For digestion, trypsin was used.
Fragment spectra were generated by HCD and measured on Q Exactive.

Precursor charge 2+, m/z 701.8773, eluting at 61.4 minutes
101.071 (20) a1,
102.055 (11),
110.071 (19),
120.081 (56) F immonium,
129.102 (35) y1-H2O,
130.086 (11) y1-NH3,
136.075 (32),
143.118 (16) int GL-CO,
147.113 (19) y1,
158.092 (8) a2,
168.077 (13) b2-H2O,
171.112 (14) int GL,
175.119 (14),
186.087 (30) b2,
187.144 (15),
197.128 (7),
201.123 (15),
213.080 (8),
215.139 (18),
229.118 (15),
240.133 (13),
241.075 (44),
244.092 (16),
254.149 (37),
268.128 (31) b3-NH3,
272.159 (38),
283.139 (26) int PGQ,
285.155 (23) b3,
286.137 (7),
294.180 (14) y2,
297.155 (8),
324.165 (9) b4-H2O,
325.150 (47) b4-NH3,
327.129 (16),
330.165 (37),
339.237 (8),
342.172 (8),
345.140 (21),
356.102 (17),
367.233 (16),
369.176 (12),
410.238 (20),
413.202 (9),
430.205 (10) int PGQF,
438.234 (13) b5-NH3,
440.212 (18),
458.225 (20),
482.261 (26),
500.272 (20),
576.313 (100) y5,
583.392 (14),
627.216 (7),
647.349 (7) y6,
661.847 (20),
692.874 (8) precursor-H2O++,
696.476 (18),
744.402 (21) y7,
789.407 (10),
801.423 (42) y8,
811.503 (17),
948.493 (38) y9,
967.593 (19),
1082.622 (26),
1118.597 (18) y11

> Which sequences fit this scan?
QGVGLFGPAPGQFK [99%]

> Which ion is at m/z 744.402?
For m/z 744.402, the assignment is y7: the last 7 residues (PAPGQFK), charge 1+.

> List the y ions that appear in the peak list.
y1, y2, y5, y6, y7, y8, y9 and y11.

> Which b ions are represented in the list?
b2 and b3.

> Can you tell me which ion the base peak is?
m/z 576.313 represents y5, namely the last 5 residues (PGQFK), charge 1+.